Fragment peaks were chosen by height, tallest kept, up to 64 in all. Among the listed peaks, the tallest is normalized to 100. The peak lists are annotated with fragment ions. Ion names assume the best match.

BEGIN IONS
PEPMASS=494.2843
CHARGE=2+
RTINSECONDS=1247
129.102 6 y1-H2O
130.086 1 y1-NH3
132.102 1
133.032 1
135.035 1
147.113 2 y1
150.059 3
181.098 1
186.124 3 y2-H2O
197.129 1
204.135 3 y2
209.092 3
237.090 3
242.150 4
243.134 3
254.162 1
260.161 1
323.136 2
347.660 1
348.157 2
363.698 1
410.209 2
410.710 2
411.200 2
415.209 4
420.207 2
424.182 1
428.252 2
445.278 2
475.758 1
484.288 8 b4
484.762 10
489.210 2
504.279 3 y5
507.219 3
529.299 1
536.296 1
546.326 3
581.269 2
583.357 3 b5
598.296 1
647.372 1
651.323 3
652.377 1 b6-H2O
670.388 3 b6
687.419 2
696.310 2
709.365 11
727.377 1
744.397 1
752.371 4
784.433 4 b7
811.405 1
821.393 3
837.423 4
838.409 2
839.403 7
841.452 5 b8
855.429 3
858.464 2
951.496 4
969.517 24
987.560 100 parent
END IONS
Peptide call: RVIDVSNGK
Assignment confidence: 90%
Close rivals: nothing close
Chemical formula: C41H74N14O14 | Precursor error: +3.2 ppm | Matched intensity: 49% | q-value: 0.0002 | Protein: Quinone oxidoreductase-like protein 1 (CRYZL1, O95825) | Residues: 194-202
Likely interfering peptide: QPNTTGKQL, 2+, precursor 493.77. Ions: y1 at 132.102 | y2 at 260.161 | y4 at 445.278 | y5 at 546.326 | y6 at 647.372 | b7 at 727.377 | b8 at 855.429 | y8 at 858.464

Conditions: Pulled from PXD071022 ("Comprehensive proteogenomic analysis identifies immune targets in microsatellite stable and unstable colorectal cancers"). The biological material was derived from Homo sapiens. Conditions of this sample: material: primary tumor tissue (colon); clinical group: colorectal adenocarcinoma; extract: HLA class I peptides (W6/32 immunoprecipitation). Note that the peptides were measured with no protease digestion. Mass spectrometer used: Orbitrap Ascend.